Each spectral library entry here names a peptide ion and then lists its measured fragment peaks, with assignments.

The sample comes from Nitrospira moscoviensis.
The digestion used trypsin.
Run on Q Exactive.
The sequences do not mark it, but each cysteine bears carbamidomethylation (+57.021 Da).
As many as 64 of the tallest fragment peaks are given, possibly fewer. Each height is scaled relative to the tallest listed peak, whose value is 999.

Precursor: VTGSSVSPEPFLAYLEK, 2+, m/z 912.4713
128.106 272
129.101 373 y(1)-H2O
136.075 368 imm Y
147.112 333 y(1)
159.075 247 TG internal
173.127 398 a(2)
175.118 261
183.112 296 b(2)-H2O
187.107 266 SV internal
201.122 631 b(2)
214.081 304
217.133 174 PF-CO internal
227.101 407 PE internal
227.174 248
228.096 231 TGS-H2O internal
240.133 521 b(3)-H2O
245.127 322 PF internal
246.108 185 TGS internal
256.127 280 SSV-H2O internal
258.143 363 b(3)
264.133 201
268.164 193
270.143 196
274.138 172 SSV internal
276.153 258 y(2)
297.118 400
298.212 236
300.154 251
313.150 218
315.129 406
327.165 414 b(4)-H2O
341.218 168
345.176 204 b(4)
358.210 492 PFL internal
369.174 207
386.201 309
389.237 319 y(3)
396.186 633
404.213 183 a(5)
414.195 664 b(5)-H2O
429.248 462 PFLA internal
432.207 274 b(5)
465.208 192
468.246 216
471.226 212
483.219 205
495.255 203 FLAY internal
501.278 181
513.263 240 b(6)-H2O
552.299 622 y(4)
584.307 208 PEPFL internal
592.308 388 PFLAY internal
623.337 523 y(5)
655.342 397 PEPFLA internal
671.342 176
705.394 249 PFLAYL internal
736.423 303 y(6)
786.385 395
818.404 298
834.432 191
905.442 173
980.539 999 y(8)
1206.635 955 y(10)
1293.668 913 y(11)
Confidence in the match: secure, 99%

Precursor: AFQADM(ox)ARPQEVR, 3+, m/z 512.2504
115.086 37
117.596 51
120.080 999 imm F
127.086 63
129.101 58
147.112 39
153.596 59
165.101 60
169.097 68
175.118 201 y(1)
191.117 657 a(2)
219.111 115 b(2)
226.118 59 PQ internal
274.186 386 y(2)
301.049 43
392.719 45 y(6)^2
412.212 76
428.241 56 y(7)^2
469.758 204 y(8)-CH4SO^2
470.399 66
501.757 129 y(8)^2
527.273 107
562.790 366 y(10)-CH4SO^2
587.282 54
594.789 174 y(10)^2
617.811 111
618.307 199
626.820 472 y(11)-CH4SO^2
628.333 143 y(5)
650.303 84 y(11)-NH3^2
658.814 79 y(11)^2
659.319 90 y(11)^2 isotope
665.327 56
1120.494 53
1193.213 47
Confidence in the match: secure, 99%

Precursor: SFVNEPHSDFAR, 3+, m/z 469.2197
110.071 97 imm H
120.080 652 imm F
129.102 519
130.065 65
130.086 68
132.080 157
136.075 999
143.117 339
147.112 141
162.090 108
166.060 45
170.059 60
171.112 70
173.128 89
175.118 171 y(1)
185.091 45
187.086 62
197.091 42
201.123 39
207.112 907 a(2)
213.086 65
214.118 138
216.113 146
219.148 44
226.081 50
226.154 54
233.128 70
235.108 102 b(2)
244.108 61
244.164 240
261.123 75
262.150 42
265.117 77
283.142 264
285.648 72
293.112 63
300.118 87
310.174 140
312.154 77
313.677 112
315.201 42
357.668 42 y(6)-H2O^2
366.673 189 y(6)^2
371.665 45
383.191 72
393.223 103 y(3)
406.194 75
410.202 39
414.269 54
415.199 205 y(7)^2
428.212 85
473.237 56
476.281 240
508.248 39 y(4)
570.287 113
587.308 38
595.281 244 y(5)
605.323 194
626.348 173
732.341 104 y(6)
733.335 48
768.384 227
829.391 244 y(7)
869.391 39
Confidence in the match: secure, 99%